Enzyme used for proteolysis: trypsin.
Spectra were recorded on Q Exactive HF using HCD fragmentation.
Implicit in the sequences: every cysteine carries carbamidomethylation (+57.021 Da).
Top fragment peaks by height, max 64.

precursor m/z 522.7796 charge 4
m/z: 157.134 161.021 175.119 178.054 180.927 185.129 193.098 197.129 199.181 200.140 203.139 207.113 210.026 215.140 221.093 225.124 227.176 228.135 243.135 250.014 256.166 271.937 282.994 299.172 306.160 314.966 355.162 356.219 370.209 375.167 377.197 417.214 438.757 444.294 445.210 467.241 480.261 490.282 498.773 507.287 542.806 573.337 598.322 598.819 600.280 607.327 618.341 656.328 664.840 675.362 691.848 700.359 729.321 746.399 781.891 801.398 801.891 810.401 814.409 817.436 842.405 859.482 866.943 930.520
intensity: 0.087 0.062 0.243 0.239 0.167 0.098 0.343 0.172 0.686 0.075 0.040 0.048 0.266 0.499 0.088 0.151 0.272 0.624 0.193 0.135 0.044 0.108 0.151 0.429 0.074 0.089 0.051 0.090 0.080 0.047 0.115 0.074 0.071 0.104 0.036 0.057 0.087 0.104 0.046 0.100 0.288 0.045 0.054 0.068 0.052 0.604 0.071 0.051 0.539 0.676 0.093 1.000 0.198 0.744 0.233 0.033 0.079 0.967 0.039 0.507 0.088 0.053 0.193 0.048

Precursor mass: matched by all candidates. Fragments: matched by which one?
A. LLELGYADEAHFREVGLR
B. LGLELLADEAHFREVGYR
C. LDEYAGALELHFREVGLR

Option: A; peptide: LLELGYADEAHFREVGLR. Matching the b and y ions to the spectrum gives 15 for A, 2 for B and 5 for C.

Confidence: near certain, 99%
Explained peaks:
175.119  y1
444.294  y4
573.337  y5
438.757  y7++
507.287  y8++
542.806  y9++
607.327  y10++
664.840  y11++
700.359  y12++
467.241  y12+++
781.891  y13++
810.401  y14++
866.943  y15++
227.176  b2
356.219  b3
859.482  y7-NH3
498.773  y8-NH3++
598.322  y10-H2O++
598.819  y10-NH3++
656.328  y11-NH3++
691.848  y12-NH3++
801.398  y14-H2O++
801.891  y14-NH3++
199.181  a2
193.098  internal GY-CO
215.140  internal LE-CO
221.093  internal GY
225.124  internal LE-H2O
243.135  internal LE